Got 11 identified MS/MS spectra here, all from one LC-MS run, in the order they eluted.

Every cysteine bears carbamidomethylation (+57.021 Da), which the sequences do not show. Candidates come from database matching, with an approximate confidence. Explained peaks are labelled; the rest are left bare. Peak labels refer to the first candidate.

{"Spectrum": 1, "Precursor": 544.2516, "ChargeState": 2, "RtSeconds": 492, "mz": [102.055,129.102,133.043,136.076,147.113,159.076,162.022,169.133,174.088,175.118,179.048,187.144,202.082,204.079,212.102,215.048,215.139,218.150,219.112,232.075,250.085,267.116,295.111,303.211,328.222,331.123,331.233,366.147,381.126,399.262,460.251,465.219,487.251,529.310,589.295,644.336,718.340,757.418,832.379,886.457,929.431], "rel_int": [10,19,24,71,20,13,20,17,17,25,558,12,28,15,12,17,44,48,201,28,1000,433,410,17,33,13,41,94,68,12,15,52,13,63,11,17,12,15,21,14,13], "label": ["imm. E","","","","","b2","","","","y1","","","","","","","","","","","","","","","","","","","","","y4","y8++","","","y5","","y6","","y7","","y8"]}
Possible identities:
1. ASPNEEAVDR: fairly high

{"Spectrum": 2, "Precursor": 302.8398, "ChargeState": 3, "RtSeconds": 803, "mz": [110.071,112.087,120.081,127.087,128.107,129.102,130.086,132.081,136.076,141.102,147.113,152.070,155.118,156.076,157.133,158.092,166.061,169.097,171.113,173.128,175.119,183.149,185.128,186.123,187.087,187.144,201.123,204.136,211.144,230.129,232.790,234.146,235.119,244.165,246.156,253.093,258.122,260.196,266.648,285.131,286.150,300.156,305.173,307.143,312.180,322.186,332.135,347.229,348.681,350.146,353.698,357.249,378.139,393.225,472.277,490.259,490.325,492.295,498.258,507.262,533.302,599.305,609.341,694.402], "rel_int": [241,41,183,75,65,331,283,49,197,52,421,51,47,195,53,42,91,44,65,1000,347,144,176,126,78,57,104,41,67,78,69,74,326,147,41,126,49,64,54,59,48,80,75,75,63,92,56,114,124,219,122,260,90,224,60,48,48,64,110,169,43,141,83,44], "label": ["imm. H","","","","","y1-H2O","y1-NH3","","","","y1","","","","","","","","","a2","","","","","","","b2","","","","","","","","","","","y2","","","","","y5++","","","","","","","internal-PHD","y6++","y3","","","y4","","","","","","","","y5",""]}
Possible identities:
1. SLPHDPIK: high

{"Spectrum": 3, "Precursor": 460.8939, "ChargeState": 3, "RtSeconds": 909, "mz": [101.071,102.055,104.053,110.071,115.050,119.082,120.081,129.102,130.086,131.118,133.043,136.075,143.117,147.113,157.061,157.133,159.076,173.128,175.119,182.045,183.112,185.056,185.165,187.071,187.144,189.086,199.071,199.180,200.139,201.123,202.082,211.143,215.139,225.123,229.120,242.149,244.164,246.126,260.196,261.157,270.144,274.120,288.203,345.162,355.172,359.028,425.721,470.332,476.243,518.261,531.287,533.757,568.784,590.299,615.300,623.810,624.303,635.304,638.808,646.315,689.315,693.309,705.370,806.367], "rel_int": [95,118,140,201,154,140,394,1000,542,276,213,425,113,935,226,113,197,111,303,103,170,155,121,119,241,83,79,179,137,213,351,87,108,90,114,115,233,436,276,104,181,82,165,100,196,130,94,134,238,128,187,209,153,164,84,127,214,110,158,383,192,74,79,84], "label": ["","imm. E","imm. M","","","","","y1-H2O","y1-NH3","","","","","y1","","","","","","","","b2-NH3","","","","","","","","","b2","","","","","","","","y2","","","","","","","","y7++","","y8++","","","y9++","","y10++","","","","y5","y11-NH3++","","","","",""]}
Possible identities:
1. SNLDTSKDEMLK: high

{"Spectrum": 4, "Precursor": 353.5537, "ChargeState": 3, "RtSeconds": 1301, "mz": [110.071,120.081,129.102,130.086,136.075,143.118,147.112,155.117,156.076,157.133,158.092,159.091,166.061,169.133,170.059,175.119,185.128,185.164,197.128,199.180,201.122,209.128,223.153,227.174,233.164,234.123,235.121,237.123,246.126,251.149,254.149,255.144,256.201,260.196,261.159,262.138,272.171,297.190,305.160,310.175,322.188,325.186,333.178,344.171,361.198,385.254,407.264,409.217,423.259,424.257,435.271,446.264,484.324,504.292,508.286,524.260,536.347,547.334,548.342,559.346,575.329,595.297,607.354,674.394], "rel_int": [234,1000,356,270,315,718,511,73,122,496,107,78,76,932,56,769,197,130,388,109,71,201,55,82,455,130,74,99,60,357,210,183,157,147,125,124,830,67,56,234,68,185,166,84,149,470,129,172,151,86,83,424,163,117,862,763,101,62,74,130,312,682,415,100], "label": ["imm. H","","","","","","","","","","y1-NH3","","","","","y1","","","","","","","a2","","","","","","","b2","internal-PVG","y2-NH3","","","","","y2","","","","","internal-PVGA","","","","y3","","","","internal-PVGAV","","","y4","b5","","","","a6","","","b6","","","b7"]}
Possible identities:
1. LHPVGAVLPR: high

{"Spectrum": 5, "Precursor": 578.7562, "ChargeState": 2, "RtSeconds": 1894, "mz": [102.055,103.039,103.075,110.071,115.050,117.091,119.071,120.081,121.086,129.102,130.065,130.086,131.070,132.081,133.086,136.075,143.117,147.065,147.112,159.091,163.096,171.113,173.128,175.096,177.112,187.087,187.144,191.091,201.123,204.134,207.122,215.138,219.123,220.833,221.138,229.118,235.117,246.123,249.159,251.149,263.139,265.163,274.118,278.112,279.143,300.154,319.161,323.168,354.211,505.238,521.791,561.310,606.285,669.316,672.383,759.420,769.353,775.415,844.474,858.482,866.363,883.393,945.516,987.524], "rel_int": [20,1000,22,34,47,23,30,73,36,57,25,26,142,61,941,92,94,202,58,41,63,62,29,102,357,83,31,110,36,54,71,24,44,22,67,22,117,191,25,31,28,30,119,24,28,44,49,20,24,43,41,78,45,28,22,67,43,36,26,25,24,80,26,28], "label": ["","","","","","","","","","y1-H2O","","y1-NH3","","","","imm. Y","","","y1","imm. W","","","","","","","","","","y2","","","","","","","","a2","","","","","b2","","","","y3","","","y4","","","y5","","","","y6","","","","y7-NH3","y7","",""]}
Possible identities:
1. SWNYTWDGK: high

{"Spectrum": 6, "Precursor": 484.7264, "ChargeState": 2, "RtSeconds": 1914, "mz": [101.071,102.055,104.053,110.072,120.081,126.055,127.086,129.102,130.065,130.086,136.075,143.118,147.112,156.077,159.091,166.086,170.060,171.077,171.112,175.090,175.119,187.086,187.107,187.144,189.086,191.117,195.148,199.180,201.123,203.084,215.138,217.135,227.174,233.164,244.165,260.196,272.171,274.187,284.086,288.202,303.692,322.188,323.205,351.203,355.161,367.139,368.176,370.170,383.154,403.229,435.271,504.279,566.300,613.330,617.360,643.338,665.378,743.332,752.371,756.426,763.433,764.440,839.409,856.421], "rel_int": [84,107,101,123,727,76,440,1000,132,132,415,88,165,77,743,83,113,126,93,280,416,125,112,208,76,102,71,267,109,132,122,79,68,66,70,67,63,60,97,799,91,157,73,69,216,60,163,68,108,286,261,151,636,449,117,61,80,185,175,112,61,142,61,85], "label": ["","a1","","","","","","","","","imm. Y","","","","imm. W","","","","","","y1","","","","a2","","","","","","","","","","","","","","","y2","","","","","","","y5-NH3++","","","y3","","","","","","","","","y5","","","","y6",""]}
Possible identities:
1. ESWYDLR: high

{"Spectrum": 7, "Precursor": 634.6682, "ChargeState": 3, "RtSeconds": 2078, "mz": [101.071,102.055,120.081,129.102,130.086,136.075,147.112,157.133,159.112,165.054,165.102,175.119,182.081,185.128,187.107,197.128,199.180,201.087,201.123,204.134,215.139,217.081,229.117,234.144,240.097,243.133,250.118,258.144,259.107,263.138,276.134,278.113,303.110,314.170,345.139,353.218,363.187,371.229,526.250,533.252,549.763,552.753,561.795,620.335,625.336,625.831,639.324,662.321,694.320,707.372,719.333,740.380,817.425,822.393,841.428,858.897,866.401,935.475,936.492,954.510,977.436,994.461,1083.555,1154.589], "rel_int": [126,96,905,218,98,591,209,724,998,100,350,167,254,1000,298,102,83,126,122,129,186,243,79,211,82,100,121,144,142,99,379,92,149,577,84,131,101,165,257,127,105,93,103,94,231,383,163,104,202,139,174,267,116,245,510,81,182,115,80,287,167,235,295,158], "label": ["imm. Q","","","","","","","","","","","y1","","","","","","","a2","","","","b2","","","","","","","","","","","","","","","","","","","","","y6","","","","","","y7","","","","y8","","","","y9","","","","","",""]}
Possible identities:
1. LDQIGNGGVIIDSGTSVTR: fairly high
Probably mixed in: LAELTTLYESK, charge 2, m/z 634.34; its peaks: y1 147.112, b2 185.128, y2 234.144, b3 314.170, y3 363.187, y4 526.250, y6 740.380, y7 841.428, y8 954.510, y9 1083.555, y10 1154.589

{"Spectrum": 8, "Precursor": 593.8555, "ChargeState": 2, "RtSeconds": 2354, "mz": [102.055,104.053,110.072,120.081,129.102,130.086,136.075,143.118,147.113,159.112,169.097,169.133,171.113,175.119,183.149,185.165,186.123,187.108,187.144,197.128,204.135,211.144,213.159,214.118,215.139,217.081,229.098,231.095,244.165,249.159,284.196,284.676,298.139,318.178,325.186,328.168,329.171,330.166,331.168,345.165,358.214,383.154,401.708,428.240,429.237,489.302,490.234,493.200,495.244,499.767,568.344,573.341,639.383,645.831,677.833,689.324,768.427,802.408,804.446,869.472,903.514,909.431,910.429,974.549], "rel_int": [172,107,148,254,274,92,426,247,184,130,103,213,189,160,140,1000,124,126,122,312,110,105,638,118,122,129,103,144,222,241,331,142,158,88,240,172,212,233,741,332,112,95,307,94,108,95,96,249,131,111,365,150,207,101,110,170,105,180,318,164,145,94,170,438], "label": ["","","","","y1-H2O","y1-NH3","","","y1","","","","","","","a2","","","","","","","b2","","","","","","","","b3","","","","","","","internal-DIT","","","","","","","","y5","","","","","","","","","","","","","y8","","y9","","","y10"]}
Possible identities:
1. IVAVSDITGAIK: fairly high

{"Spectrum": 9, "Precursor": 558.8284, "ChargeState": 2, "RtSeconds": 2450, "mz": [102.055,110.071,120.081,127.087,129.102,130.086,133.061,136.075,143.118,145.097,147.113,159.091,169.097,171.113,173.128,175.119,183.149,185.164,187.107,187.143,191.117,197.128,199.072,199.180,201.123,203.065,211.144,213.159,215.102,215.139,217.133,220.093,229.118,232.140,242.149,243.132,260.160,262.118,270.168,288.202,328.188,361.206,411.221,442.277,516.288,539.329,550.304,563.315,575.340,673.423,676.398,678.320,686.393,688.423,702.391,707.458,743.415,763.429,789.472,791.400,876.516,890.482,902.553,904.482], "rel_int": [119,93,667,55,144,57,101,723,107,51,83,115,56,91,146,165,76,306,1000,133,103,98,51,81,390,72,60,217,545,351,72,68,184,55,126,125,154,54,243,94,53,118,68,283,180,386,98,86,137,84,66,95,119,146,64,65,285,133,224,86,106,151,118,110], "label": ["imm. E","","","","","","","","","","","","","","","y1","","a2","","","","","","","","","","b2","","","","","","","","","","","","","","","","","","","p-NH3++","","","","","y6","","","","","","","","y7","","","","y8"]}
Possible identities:
1. VLLLMESGVR: fairly high

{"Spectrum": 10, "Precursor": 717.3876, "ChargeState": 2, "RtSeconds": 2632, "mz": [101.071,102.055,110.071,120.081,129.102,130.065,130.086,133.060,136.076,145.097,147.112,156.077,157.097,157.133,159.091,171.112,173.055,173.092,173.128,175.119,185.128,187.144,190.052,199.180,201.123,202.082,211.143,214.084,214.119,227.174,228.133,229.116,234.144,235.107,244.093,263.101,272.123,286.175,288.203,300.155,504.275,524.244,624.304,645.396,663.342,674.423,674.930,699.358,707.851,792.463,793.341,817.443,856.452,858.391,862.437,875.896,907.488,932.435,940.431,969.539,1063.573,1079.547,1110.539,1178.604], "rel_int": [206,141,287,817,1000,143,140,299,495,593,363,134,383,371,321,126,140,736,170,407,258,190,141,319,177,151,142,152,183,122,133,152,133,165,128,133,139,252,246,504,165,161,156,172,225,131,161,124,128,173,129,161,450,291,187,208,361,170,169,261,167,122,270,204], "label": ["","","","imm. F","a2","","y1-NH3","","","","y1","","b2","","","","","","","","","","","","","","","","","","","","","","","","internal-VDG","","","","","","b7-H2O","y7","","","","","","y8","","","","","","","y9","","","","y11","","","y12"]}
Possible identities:
1. GVVDGVDFGATGLVK: high

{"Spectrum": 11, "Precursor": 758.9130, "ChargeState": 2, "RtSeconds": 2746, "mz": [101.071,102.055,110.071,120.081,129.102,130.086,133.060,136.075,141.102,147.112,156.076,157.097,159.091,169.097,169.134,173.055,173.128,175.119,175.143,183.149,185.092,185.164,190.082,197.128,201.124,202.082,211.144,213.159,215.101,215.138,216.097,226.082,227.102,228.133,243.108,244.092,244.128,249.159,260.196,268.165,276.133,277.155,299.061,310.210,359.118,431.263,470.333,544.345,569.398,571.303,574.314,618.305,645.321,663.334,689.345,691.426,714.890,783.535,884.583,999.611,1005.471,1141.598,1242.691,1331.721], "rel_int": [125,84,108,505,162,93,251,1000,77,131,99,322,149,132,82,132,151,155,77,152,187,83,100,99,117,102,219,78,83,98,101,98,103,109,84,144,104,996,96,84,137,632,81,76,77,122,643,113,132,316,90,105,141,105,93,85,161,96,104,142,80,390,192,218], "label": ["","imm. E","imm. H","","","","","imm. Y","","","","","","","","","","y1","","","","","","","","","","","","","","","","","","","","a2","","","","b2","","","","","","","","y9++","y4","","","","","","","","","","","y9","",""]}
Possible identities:
1. LYVPEELVHVYR: fairly high

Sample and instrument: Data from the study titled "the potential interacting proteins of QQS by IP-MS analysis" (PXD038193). Source organism: Arabidopsis thaliana. The sample: material: anthers; time: flower stage 12-15; genotype: QQS overexpression (35S:QQS-Flag); extract: anti-FLAG immunoprecipitation. The peptides come from proteins digested with trypsin. The spectra come from LTQ, and fragmentation was by HCD.